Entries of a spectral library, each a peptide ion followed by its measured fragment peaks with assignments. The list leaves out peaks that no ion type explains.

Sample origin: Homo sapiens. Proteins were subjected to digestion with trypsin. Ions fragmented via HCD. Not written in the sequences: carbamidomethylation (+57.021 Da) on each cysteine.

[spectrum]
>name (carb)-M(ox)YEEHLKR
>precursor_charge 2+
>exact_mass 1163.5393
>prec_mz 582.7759
mz, I(rel), Annotation
136.076, 0.316, Y immonium
163.054, 0.112, a1+
175.119, 0.970, y1+
191.048, 0.578, b1+
249.098, 0.065, internal EH-H2O
251.150, 0.098, internal HL
265.119, 0.061, internal YE-CO
267.108, 0.070, internal EH
277.182, 0.317, y4++
286.187, 0.069, y2-NH3+
293.113, 0.080, internal YE
303.214, 0.467, y2+
332.698, 0.169, y5-H2O++
341.703, 0.223, y5++
354.111, 0.091, b2+
380.192, 0.068, internal EHL
397.219, 0.159, y6-H2O++
406.224, 0.101, y6++
416.297, 0.638, y3+
487.756, 0.327, y7++
536.329, 0.089, y4-NH3+
553.356, 1.000, y4+
574.261, 0.300, precursor-NH3++
664.388, 0.133, y5-H2O+
665.372, 0.069, y5-NH3+
682.399, 0.996, y5+
793.432, 0.124, y6-H2O+
811.441, 0.740, y6+
974.504, 0.789, y7+
Confidence: near certain

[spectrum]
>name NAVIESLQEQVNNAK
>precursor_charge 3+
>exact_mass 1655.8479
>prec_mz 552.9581
mz, I(rel), Annotation
147.113, 0.090, y1+
158.093, 0.390, a2+
185.165, 0.097, internal VI-CO
186.088, 0.459, b2+
213.160, 0.094, internal VI
215.140, 0.054, internal IE-CO
218.151, 0.106, y2+
240.098, 0.107, internal QE-H2O
242.150, 0.063, internal LQ
243.134, 0.124, internal IE
257.161, 0.100, a3+
258.109, 0.134, internal QE
285.156, 0.767, b3+
312.156, 0.076, internal IES-H2O
329.183, 0.059, internal SLQ
330.165, 0.100, internal IES
332.193, 0.123, y3+
337.185, 0.060, y6++
398.240, 0.171, b4+
429.215, 0.064, y4-NH3+
446.236, 0.659, y4+
456.731, 0.237, y8-H2O++
458.225, 0.076, internal ESLQ
465.736, 0.156, y8++
527.283, 0.131, b5+
545.305, 0.678, y5+
557.281, 0.060, y10-NH3++
596.304, 0.266, b6-H2O+
614.315, 0.368, b6+
630.316, 0.066, y11++
656.338, 0.145, y6-NH3+
673.364, 0.564, y6+
677.856, 0.082, y12-H2O++
686.858, 0.174, y12++
709.391, 0.144, b7-H2O+
727.400, 0.082, b7+
784.398, 0.098, y7-H2O+
785.386, 0.127, y7-NH3+
802.406, 1.000, y7+
855.460, 0.078, b8+
913.440, 0.261, y8-NH3+
930.466, 0.393, y8+
1130.582, 0.152, y10+
1259.625, 0.067, y11+
Confidence: near certain

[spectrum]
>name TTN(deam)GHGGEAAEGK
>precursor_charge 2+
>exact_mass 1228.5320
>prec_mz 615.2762
mz, I(rel), Annotation
102.056, 0.060, E immonium
110.073, 0.089, H immonium
129.103, 0.426, y1-H2O+
130.087, 0.349, y1-NH3+
147.114, 0.337, y1+
175.109, 0.282, a2+
186.125, 0.209, y2-H2O+
195.089, 0.073, internal GH
203.104, 0.285, b2+
204.136, 1.000, y2+
315.168, 0.107, y3-H2O+
333.179, 0.220, y3+
404.215, 0.114, y4+
428.203, 0.502, y9++
456.715, 0.346, y10++
475.255, 0.085, y5+
484.218, 0.210, a5+
494.205, 0.073, b5-H2O+
512.213, 0.252, b5+
514.229, 0.816, y11++
555.747, 0.075, y12-H2O++
564.752, 0.493, y12++
606.272, 0.634, precursor-H2O++
661.319, 0.119, y7+
718.343, 0.657, y8+
755.301, 0.090, b8+
826.340, 0.116, b9+
855.401, 0.105, y9+
897.374, 0.255, b10+
912.422, 0.077, y10+
1008.400, 0.062, b11-H2O+
1026.414, 0.241, b11+
1027.447, 0.474, y11+
1083.443, 0.084, b12+
Confidence: near certain

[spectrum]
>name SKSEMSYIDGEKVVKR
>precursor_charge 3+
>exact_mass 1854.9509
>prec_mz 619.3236
mz, I(rel), Annotation
102.055, 0.102, E immonium
136.075, 0.155, Y immonium
175.119, 0.232, y1+
198.123, 0.124, b2-H2O+
216.134, 0.421, b2+
303.167, 0.055, b3+
402.280, 0.104, y3+
408.258, 0.215, y7++
465.774, 0.069, y8++
501.351, 0.131, y4+
522.313, 0.054, y9++
590.314, 0.173, y15+++
613.319, 0.136, precursor-H2O+++
629.443, 0.110, y5+
647.363, 0.155, y11++
712.883, 0.205, y12++
768.397, 0.060, y13-H2O++
777.404, 0.138, y13++
811.919, 0.085, y14-H2O++
812.414, 0.097, y14-NH3++
815.510, 0.231, y7+
820.918, 1.000, y14++
930.537, 0.342, y8+
1043.625, 0.162, y9+
1206.687, 0.064, y10+
1293.727, 0.063, y11+
Confidence: near certain

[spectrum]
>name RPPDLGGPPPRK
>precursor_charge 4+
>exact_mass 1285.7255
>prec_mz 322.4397
mz, I(rel), Annotation
112.087, 0.103, R-NH3 immonium
115.051, 0.066, internal GG
127.087, 0.165, internal GP-CO
129.102, 0.076, y1-H2O+
130.086, 0.039, y1-NH3+
147.113, 0.036, y1+
155.082, 0.087, internal GP
195.113, 0.155, internal PP
212.103, 0.065, internal GGP
213.087, 0.117, internal PD
237.135, 0.071, b2-NH3+
249.163, 0.155, y4++
254.161, 0.586, b2+
297.690, 0.569, y5++
303.214, 0.034, y2+
310.140, 0.060, internal PPD
318.677, 0.039, b6++
326.200, 0.104, y6++
351.214, 0.073, b3+
354.711, 0.306, y7++
400.267, 0.246, y3+
411.253, 0.053, y8++
449.215, 0.046, b4-NH3+
466.241, 0.994, b4+
480.293, 0.046, y4-NH3+
497.319, 1.000, y4+
594.372, 0.173, y5+
651.394, 0.065, y6+
708.415, 0.192, y7+
Confidence: near certain

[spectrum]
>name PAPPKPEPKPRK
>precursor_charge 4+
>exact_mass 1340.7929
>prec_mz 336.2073
mz, I(rel), Annotation
112.087, 0.099, R-NH3 immonium
129.103, 1.000, y1-H2O+
130.087, 0.090, y1-NH3+
141.102, 0.421, a2+
147.113, 0.093, y1+
169.097, 0.300, b2+
266.150, 0.110, b3+
303.214, 0.038, y2+
313.211, 0.257, y5++
323.208, 0.112, internal PPK
363.203, 0.078, b4+
368.728, 0.079, y6-H2O++
391.909, 0.186, y10+++
400.267, 0.383, y3+
426.259, 0.180, y7++
490.307, 0.039, y8++
528.362, 0.064, y4+
538.833, 0.132, y9++
549.304, 0.088, internal PPKPE
625.415, 0.378, y5+
851.510, 0.150, y7+
Confidence: near certain